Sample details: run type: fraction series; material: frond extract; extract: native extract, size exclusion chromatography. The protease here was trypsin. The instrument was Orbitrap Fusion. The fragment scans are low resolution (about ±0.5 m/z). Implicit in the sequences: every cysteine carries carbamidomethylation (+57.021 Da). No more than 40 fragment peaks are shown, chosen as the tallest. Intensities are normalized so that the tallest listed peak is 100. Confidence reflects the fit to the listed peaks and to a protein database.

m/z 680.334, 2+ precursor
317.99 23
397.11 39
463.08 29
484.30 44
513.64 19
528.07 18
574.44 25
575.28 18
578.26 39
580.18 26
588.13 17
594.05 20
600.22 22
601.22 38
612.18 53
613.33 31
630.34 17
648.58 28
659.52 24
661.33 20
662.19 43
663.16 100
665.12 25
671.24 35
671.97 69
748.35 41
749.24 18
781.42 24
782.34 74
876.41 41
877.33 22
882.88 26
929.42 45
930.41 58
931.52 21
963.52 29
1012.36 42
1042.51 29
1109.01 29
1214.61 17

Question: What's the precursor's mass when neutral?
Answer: It is 1358.653 Da, since (m/z − 1.00728) × 2 gives that value.

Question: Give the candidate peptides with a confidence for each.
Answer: GMELFVAQSYSK - confident

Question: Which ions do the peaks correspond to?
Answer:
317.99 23 b3
397.11 39 y3
463.08 29 ?
484.30 44 y4
513.64 19 ?
528.07 18 ?
574.44 25 ?
575.28 18 ?
578.26 39 b5
580.18 26 ?
588.13 17 ?
594.05 20 ?
600.22 22 ?
601.22 38 ?
612.18 53 y5
613.33 31 ?
630.34 17 ?
648.58 28 ?
659.52 24 ?
661.33 20 ?
662.19 43 ?
663.16 100 ?
665.12 25 ?
671.24 35 parent-H2O^2+
671.97 69 ?
748.35 41 b7
749.24 18 b7 isotope
781.42 24 ?
782.34 74 y7
876.41 41 b8
877.33 22 b8 isotope
882.88 26 ?
929.42 45 y8
930.41 58 ?
931.52 21 ?
963.52 29 b9
1012.36 42 ?
1042.51 29 y9
1109.01 29 ?
1214.61 17 ?

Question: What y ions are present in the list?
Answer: y3, y4, y5, y7, y8 and y9.

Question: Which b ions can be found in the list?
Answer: b3, b5, b7, b8 and b9.